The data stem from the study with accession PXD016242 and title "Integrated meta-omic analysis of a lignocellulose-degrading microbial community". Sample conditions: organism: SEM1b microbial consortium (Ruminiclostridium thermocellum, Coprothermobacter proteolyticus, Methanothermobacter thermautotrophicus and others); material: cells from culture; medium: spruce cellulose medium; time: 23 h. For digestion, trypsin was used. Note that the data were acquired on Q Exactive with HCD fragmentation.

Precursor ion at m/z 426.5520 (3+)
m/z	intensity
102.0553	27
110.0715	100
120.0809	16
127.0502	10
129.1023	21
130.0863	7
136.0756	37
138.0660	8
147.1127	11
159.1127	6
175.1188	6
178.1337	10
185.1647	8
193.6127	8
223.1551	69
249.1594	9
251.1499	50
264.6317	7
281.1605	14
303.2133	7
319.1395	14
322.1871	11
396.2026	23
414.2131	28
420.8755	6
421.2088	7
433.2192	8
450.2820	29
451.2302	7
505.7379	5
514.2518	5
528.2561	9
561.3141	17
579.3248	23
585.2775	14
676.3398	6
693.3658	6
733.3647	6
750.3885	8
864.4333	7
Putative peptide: HIYNGNEFRK (almost certain)
Modified residues: none; Molecular formula: C57H84N18O16; Calculated monoisotopic mass: 1276.6313 Da; Precursor error: +2.3 ppm; Backbone bonds with an ion: 8 of 9; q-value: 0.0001; Protein match: Acetate kinase (ackA, L7VPA4); Protein positions: 43-52; Neutral mass: 1276.634 Da; Stretches of unproven order: H1-I2
Labelled peaks: immonium H = 110.07, a(2) = 223.16, b(2) = 251.15, immonium Y = 136.08, y(3) = 450.28, b(3) = 414.21, immonium E = 102.06, y(4) = 579.32, b(3)-H2O = 396.20, y(1)-H2O = 129.10, y(4)-H2O = 561.31, immonium F = 120.08, b(5) = 585.28, y(4)-H2O++ = 281.16, y(1) = 147.11, b(4) = 528.26, y(6) = 750.39, internal EFR = 433.22, y(1)-NH3 = 130.09, b(4)++ = 264.63, y(7) = 864.43, precursor-NH3+++ M+1 = 421.21, y(2) = 303.21, precursor-NH3+++ = 420.88, y(5) = 693.37, y(6)-NH3 = 733.36, y(5)-NH3 = 676.34, y(8)++ = 514.25, y(8)-NH3++ = 505.74